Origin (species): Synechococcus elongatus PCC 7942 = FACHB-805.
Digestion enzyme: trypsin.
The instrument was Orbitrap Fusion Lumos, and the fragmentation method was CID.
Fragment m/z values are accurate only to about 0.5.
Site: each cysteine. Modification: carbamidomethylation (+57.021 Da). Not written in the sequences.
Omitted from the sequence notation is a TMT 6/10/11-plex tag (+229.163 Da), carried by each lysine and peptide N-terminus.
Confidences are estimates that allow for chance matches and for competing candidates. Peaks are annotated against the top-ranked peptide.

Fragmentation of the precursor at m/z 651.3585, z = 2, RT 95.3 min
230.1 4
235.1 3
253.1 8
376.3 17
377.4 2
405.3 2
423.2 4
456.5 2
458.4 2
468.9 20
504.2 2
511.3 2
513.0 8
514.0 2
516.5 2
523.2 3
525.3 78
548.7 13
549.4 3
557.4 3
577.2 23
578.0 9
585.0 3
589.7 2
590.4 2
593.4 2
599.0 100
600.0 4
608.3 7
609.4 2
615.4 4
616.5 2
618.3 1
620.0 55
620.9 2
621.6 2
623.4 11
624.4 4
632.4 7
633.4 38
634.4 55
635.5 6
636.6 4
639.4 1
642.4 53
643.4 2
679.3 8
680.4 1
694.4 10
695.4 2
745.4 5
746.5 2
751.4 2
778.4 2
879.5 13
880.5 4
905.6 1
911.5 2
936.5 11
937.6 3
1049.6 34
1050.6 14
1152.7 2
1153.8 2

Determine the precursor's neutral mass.
1300.702 Da, from (m/z − 1.00728) × 2.

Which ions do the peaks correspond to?
ion	m/z
y2	253.1
y4	423.2
y6	608.3
y7	679.3
b3	623.4
b4	694.4
b5	751.4
b6	879.5
b7	936.5
b8	1049.6
y2-H2O	235.1
y4-H2O	405.3
prec-H2O++	642.4
y6 isotope	609.4
b3 isotope	624.4
y7 isotope	680.4
b4 isotope	695.4
b6 isotope	880.5
b7 isotope	937.6
b8 isotope	1050.6

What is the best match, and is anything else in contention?
FFVAGQGLFS
Certainty: confident
Other candidates: n/a

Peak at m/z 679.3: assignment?
Peak at m/z 679.3, assigned y7: the last 7 residues (AGQGLFS), charge 1+.

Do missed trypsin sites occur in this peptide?
Count: 0.